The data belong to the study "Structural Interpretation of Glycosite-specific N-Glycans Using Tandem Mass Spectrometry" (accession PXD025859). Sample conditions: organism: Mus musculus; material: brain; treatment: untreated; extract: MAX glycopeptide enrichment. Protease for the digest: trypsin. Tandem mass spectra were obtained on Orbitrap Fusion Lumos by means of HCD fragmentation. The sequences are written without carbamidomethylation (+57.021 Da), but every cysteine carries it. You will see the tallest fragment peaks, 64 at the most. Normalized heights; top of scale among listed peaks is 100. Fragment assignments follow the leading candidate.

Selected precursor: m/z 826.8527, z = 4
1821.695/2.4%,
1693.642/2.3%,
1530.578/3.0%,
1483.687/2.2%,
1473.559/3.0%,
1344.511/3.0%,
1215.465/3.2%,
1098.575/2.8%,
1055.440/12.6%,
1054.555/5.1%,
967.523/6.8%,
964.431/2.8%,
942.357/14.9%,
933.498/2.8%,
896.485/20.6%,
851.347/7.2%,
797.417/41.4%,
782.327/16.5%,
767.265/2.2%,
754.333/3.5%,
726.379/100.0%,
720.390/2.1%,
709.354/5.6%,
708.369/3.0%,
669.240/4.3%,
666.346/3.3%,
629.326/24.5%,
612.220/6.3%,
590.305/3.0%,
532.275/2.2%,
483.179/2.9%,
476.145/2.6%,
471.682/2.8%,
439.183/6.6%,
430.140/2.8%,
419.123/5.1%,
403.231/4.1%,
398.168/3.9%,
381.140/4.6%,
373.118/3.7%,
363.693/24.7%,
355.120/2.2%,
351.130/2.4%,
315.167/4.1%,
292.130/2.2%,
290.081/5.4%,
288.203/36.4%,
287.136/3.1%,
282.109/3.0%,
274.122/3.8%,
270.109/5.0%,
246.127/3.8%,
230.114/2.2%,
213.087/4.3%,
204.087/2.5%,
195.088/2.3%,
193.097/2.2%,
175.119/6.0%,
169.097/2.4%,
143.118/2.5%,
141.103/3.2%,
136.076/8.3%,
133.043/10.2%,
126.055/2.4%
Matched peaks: 175.119 y1 | 288.203 y2 | 403.231 y3 | 532.275 y4 | 629.326 y5 | 315.167 y5++ | 726.379 y6 | 363.693 y6++ | 797.417 y7 | 896.485 y8 | 967.523 y9 | 1054.555 y10 | 1483.687 y14 | 195.088 b2 | 355.120 b3 | 483.179 b4 | 612.220 b5 | 669.240 b6 | 782.327 b7 | 942.357 b8 | 471.682 b8++ | 1055.440 b9 | 1215.465 b10 | 1344.511 b11 | 1473.559 b12 | 1530.578 b13 | 1693.642 b14 | 1821.695 b15 | 708.369 y6-H2O | 709.354 y6-NH3 | 754.333 a7 | 141.103 internal AP-CO | 169.097 internal AP | 213.087 internal PD | 246.127 internal LC-CO | 270.109 internal GPD | 274.122 internal LC | 290.081 internal CE | 292.130 internal YQ | 373.118 internal PDC | 398.168 internal QGPD | 419.123 internal CEE | 430.140 internal GPDC | 439.183 internal PPED | 476.145 internal CEEG | 133.043 imm. C(cam) | 136.076 imm. Y
Proposed peptide: GHCQEGLCICEEGYQGPDCSAVAPPEDLR
Probability correct: 0.99
Modifications: only the fixed ones | Error: +3.9 ppm | Share of listed intensity explained: 90% | Bond coverage: 24 of 28 | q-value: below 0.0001 | Species: Mus musculus | Measured neutral mass: 3303.382 Da | Residues the ladder does not order: G1-H2, G16-C19